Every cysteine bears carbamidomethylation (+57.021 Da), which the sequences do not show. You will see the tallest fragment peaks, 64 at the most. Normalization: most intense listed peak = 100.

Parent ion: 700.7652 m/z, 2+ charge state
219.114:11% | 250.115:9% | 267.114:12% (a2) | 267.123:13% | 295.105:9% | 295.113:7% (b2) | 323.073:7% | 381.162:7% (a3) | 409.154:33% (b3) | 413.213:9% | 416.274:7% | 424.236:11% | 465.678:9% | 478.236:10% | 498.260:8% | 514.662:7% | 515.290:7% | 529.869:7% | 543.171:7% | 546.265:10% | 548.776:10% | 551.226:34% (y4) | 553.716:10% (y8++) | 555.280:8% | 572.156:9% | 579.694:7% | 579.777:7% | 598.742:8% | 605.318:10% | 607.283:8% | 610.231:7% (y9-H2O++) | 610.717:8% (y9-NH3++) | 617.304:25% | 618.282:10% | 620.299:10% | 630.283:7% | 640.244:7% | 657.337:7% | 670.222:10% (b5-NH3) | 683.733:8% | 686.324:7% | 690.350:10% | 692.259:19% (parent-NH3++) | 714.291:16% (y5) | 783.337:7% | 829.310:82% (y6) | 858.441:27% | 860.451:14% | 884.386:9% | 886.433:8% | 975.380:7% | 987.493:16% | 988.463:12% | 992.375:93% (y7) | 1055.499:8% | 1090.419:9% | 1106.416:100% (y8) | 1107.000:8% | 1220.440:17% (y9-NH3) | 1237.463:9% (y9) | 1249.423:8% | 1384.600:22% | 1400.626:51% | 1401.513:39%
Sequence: YMNYDYCTDR
Confidence in the match: high, 99%
Modified residues: only the fixed ones
Bond coverage: 6 of 9
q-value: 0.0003
Observed mass: 1399.516 Da

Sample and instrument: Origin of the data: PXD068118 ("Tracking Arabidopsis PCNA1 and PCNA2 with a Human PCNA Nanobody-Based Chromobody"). The specimen is from Arabidopsis thaliana. The study tests whether a human PCNA nanobody-based chromobody can track the two Arabidopsis PCNA isoforms, and whether AtPCNA1 and AtPCNA2 form a complex. Flower buds from plants expressing PCNA1-TagRFP and from wild-type Col-0 controls were cross-linked and immunoprecipitated with RFP-Trap beads, and the co-purified proteins were identified by mass spectrometry. Experimental condition: material: flower buds; treatment: pull-down with RFP-Trap; extract: formaldehyde cross-linked RFP-Trap immunoprecipitate. The proteins had been digested by trypsin. Acquired on timsTOF Pro 2.